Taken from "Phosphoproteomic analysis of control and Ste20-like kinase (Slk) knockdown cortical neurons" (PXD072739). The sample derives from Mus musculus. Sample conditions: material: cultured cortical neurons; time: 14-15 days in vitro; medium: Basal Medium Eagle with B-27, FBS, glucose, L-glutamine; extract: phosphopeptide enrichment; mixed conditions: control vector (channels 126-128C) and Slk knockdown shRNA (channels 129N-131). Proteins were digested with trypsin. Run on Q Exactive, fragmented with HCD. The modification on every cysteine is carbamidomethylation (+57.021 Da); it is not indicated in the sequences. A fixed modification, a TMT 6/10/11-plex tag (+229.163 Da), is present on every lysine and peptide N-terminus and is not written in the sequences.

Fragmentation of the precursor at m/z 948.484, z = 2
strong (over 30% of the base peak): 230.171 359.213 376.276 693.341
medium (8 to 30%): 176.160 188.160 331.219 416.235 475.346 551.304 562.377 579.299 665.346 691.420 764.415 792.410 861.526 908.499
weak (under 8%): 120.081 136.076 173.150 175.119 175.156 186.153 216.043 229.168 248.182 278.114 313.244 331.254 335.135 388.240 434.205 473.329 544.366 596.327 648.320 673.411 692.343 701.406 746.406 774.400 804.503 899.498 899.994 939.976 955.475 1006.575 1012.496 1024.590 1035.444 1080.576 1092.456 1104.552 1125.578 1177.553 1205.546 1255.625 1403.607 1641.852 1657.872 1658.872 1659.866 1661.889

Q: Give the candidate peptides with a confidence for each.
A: EGYNVY(ph)GIESVK
Reliability: confident, 99%
Runners-up: n/a

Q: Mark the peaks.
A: 136.08 immonium Y | 216.04 immonium Y(ph) | 230.17 whole tag | 278.11 internal YN | 331.22 a1 | 335.14 internal GYN | 359.21 b1 | 376.28 y1 | 388.24 a2 | 416.24 b2 | 434.21 internal GYNV | 475.35 y2 | 544.37 y3-H2O | 551.30 a3 | 562.38 y3 | 579.30 b3 | 665.35 a4 | 673.41 y4-H2O | 691.42 y4 | 693.34 b4 | 764.42 a5 | 774.40 b5-H2O | 792.41 b5 | 804.50 y5 | 861.53 y6 | 899.50 precursor-H3PO4++ | 899.99 precursor-H3PO4++ isotope | 939.98 precursor-NH3++ | 1035.44 b6 | 1092.46 b7 | 1104.55 y7 | 1177.55 a8 | 1205.55 b8 | 1403.61 b10-H2O